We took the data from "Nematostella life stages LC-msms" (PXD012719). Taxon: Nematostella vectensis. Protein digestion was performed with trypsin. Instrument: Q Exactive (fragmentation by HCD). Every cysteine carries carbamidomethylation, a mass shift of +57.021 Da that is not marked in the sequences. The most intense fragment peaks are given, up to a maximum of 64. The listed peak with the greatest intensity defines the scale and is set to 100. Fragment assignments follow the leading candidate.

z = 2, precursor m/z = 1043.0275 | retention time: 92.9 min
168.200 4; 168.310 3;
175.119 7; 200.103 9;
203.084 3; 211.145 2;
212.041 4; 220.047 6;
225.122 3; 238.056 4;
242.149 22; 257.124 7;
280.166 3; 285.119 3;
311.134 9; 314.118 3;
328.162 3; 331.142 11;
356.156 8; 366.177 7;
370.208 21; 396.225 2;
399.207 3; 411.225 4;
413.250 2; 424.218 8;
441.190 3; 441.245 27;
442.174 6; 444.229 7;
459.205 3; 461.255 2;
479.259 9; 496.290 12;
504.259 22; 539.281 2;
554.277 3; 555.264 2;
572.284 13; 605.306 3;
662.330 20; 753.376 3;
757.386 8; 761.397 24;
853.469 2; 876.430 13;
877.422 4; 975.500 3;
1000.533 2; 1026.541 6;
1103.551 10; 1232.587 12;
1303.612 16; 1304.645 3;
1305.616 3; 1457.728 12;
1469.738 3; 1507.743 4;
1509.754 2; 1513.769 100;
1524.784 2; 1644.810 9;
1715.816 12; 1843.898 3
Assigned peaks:
m/z 1513.769: y14
m/z 441.245: b4
m/z 761.397: y7
m/z 504.259: y4
m/z 242.149: b2
m/z 370.208: b3
m/z 662.330: y6
m/z 876.430: y8
m/z 572.284: b5
m/z 1232.587: y11
m/z 331.142: int QAM
m/z 1103.551: y10
m/z 200.103: int QA
m/z 1644.810: y15
m/z 757.386: y14++
m/z 424.218: b4-NH3
m/z 257.124: int QQ
m/z 175.119: y1
m/z 411.225: int PLAE
m/z 328.162: int QQA
m/z 605.306: y5
m/z 1843.898: y17
m/z 975.500: y9
m/z 554.277: b5-H2O
m/z 203.084: int AM
m/z 225.122: b2-NH3
m/z 459.205: int QQAM
m/z 539.281: int PLAEQ
m/z 413.250: a4
m/z 853.469: b8
m/z 555.264: b5-NH3
m/z 211.145: int PL
Peptide: LQQAMPLAEQVDVGTPTMR
Reliability: almost certain, 99%
Alternatives: none close
Matched intensity: 69%; Bond coverage: 13 of 18; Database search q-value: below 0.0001; From protein: Creatinase (NEMVEDRAFT_v1g166808, A7S5W0); Taxon: Nematostella vectensis; Order taken from the database: L1-Q2, P6-A8, P16-M18